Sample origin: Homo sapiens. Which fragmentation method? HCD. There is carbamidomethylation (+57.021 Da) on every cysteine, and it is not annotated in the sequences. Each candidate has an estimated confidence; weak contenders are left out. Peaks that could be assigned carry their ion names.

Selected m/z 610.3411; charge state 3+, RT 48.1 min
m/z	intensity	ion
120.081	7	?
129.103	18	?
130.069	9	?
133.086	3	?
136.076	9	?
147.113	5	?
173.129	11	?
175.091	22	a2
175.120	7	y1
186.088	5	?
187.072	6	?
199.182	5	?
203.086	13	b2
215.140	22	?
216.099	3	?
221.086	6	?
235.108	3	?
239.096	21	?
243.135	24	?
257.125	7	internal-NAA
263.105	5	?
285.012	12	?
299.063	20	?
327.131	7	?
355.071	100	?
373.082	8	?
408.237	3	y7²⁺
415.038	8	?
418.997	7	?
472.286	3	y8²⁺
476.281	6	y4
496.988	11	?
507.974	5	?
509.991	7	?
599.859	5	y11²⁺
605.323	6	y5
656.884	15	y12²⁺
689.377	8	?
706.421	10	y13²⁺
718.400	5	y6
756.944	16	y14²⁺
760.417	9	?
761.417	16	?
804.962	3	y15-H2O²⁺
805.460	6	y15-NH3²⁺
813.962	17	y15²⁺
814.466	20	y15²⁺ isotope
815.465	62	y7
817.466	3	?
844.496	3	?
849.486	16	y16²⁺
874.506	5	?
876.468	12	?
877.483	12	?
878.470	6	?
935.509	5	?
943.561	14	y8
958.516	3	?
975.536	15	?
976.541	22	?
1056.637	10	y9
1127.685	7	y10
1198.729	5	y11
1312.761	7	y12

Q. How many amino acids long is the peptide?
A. 17 residues in total.

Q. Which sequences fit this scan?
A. MANTVNAALKPLETLSR 0.99

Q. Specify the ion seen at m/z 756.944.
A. At m/z 756.944 the ion is y14²⁺, which denotes the last 14 residues (TVNAALKPLETLSR), charge 2+.

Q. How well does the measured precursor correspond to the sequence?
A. Calculation gives m/z 610.3365, hence an error of +7.5 ppm.

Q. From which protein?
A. E3 ubiquitin-protein ligase HUWE1 (HUWE1, Q7Z6Z7), residues 2239 to 2255.